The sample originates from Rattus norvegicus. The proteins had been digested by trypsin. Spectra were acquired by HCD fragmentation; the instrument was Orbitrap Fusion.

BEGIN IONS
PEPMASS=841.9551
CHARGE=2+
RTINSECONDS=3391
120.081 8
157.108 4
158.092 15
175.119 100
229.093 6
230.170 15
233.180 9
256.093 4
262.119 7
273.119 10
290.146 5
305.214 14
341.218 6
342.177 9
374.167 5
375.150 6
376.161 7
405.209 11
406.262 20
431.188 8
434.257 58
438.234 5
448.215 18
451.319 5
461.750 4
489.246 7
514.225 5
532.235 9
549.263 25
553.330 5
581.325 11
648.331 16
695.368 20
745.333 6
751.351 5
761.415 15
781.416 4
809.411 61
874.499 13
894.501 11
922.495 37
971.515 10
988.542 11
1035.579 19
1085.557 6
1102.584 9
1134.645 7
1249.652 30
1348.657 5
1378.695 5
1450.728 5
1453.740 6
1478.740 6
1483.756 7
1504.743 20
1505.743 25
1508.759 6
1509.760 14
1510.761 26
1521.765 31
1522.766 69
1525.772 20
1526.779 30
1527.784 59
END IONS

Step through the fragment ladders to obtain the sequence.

Precursor record: m/z 841.9551 | charge 2+ | neutral mass 1681.896 Da.

y ions in order from the C-terminus, measured from water plus a proton (19.018):
y1 175.119: +156.101 = R
y2 290.146: +115.027 = D
y4 448.215: +158.069 = a mass that would fit A + S, or G + T
y5 549.263: +101.048 = T
y6 648.331: +99.068 = V
y7 761.415: +113.084 = L/I
y8 874.499: +113.084 = L/I
y9 988.542: +114.043 = N
y10 1102.584: +114.042 = N
y11 1249.652: +147.068 = F
Whole peptide (MH+) minus the last y ion: 433.25 = E with the terminal +304.21

With a proton (1.007) as the starting point, the b ladder from the N-terminus reads:
b1 434.257: +433.250 = E with the terminal +304.21
b2 581.325: +147.068 = F
b3 695.368: +114.043 = N
b4 809.411: +114.043 = N
b5 922.495: +113.084 = L/I
b6 1035.579: +113.084 = L/I
b7 1134.645: +99.066 = V

What the steps support is [TMTpro]-EFNNLLVT[158.069 Da]DR; they leave the rest open. Mass does not tell L from I, so L stands for either.

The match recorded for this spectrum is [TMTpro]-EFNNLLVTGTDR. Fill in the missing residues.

The gap of 158.069 is GT, calculated 158.069.
The whole peptide comes to 1681.896 Da, against 1681.896 measured.

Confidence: near certain
What each peak is: 175.119 [y1]; 290.146 [y2]; 448.215 [y4]; 549.263 [y5]; 648.331 [y6]; 761.415 [y7]; 874.499 [y8]; 988.542 [y9]; 1102.584 [y10]; 1249.652 [y11]; 434.257 [b1]; 581.325 [b2]; 695.368 [b3]; 809.411 [b4]; 922.495 [b5]; 1035.579 [b6]; 1134.645 [b7]; 157.108 [y1-H2O]; 158.092 [y1-NH3]; 273.119 [y2-NH3]; 374.167 [y3-NH3]; 431.188 [y4-NH3]; 532.235 [y5-NH3]; 971.515 [y9-NH3]; 1085.557 [y10-NH3]; 406.262 [a1]; 553.330 [a2]; 781.416 [a4]; 894.501 [a5]; 229.093 [int. NN]; 262.119 [int. FN]; 341.218 [int. NLL]; 342.177 [int. NNL]; 375.150 [int. TGTD]; 376.161 [int. FNN]; 489.246 [int. FNNL]; 120.081 [Imm-F]; 305.214 [cleaved tag]